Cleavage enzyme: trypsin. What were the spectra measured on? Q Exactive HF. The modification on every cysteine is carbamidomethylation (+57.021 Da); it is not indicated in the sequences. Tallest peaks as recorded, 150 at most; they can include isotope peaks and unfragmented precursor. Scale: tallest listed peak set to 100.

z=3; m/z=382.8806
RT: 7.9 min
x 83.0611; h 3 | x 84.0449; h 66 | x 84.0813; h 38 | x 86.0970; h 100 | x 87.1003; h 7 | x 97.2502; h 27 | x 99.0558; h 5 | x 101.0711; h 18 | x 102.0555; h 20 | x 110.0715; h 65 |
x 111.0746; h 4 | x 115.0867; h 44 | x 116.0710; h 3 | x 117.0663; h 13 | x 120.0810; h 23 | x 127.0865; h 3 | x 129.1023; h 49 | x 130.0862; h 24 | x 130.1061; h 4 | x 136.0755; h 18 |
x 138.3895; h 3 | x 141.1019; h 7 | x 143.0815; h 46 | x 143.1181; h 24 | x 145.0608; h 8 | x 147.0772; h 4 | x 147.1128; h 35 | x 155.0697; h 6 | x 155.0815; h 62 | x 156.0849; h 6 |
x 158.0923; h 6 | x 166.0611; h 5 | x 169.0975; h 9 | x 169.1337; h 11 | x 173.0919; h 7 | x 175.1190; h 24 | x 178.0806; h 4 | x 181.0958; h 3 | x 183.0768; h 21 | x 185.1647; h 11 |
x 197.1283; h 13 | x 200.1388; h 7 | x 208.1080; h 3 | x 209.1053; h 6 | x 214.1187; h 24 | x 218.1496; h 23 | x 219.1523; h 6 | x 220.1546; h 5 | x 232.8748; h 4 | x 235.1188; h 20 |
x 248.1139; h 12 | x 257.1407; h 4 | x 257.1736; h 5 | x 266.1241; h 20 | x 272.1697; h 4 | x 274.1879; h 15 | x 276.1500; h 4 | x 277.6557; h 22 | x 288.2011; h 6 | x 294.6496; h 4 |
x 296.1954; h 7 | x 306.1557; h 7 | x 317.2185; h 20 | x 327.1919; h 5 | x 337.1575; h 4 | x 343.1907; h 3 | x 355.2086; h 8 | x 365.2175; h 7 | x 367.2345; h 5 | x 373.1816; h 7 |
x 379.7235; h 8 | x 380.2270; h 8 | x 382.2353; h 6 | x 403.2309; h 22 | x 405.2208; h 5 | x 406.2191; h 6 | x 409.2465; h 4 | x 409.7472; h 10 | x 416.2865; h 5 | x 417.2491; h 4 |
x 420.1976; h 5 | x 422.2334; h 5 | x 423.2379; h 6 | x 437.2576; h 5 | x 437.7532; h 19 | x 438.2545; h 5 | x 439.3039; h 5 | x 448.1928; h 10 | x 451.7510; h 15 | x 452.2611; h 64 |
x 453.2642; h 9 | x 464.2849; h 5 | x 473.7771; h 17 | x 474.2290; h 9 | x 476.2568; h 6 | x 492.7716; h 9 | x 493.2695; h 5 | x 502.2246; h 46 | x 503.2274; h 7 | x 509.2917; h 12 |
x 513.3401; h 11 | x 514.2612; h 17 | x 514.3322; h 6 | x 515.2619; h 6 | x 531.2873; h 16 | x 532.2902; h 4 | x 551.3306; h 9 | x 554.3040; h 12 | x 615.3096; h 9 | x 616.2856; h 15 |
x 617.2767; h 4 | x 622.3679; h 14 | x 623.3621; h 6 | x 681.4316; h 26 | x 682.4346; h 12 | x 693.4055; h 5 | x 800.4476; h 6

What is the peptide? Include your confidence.
EAGAHPAPVVAK [0.99]

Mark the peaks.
{"84.04": "imm. E-H2O", "110.07": "imm. H", "129.10": "y1-H2O", "84.08": "imm. K-NH3", "147.11": "y1", "681.43": "y7", "130.09": "y1-NH3", "218.15": "y2", "183.08": "b2-H2O", "317.22": "y3", "266.12": "GAH internal", "102.06": "a1", "473.78": "y10++", "616.29": "b7-H2O", "509.29": "y11++", "682.43": "y7 isotope", "513.34": "y5", "448.19": "b5-H2O", "409.75": "y8++", "306.16": "AHP internal", "173.09": "a2", "365.22": "PAPV internal", "200.14": "y2-H2O", "296.20": "PVV internal", "219.15": "y2 isotope", "257.17": "y5++", "464.28": "PAPVV internal", "416.29": "y4", "367.23": "APVV internal", "130.11": "y1-H2O isotope", "111.07": "imm. H isotope"}

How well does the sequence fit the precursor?
The error is +0.6 ppm relative to the theoretical m/z of 382.8804.

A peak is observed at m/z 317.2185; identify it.
m/z 317.2185 is labelled y3, which refers to the last 3 residues (VAK), charge 1+.